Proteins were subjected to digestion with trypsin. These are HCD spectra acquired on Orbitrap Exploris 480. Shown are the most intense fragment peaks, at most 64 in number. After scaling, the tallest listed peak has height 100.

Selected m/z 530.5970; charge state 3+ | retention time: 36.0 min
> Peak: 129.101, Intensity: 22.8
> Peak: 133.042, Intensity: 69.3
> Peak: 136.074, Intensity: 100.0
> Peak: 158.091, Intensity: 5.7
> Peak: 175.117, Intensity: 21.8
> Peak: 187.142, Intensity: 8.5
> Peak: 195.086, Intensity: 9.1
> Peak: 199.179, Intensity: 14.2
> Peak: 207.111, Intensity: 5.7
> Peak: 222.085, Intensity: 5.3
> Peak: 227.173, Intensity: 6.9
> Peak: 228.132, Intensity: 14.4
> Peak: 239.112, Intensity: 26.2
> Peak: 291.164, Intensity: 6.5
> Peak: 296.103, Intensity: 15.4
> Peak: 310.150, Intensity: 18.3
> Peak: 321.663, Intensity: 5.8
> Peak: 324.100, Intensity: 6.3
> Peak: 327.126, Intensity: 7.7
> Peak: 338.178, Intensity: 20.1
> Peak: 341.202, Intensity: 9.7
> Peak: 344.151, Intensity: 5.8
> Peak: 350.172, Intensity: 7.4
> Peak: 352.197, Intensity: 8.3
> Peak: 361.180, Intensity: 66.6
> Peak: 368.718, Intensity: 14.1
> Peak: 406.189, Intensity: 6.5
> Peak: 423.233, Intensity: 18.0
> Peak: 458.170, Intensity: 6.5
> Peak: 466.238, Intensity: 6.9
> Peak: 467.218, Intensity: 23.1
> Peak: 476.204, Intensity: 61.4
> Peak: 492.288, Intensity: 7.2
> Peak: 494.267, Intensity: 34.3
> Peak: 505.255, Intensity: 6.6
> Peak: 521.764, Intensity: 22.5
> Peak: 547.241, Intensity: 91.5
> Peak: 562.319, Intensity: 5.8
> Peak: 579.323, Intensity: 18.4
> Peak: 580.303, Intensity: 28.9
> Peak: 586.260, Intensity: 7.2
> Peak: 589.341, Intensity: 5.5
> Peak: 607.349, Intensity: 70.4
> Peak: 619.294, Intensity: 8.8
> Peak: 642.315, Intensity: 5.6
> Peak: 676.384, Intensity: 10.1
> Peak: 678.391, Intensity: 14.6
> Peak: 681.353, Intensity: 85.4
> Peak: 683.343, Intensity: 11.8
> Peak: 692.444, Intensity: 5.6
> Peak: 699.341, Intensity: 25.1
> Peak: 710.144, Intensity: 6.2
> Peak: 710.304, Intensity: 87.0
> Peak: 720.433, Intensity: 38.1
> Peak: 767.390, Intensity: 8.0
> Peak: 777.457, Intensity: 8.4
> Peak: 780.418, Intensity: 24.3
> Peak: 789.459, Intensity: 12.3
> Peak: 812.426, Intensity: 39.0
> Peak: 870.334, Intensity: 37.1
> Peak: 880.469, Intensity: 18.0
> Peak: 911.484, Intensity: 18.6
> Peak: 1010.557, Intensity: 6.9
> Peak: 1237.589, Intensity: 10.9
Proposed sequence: TAHIALLC[Carbamidomethyl]YADGER
Match probability: 0.98
Formula: C68H108N20O22S; Calculated mass: 1588.7668 Da; Precursor error: +1.5 ppm; Explained intensity: 57%; Bonds covered: 10 of 13; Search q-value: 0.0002
Fragment matches: immonium C(cam) (133.042), immonium Y (136.074), y1-NH3 (158.091), y1 (175.117), int. LL-CO (199.179), int. LL (227.173), int. C[Carbamidomethyl]Y-CO (296.103), b3 (310.150), int. C[Carbamidomethyl]Y (324.100), y3-NH3 (344.151), y3 (361.180), b4 (423.233), y4 (476.204), b5 (494.267), y5 (547.241), b6-H2O (589.341), b6 (607.349), a7 (692.444), y6 (710.304), b7 (720.433), y7 (870.334), b8 (880.469)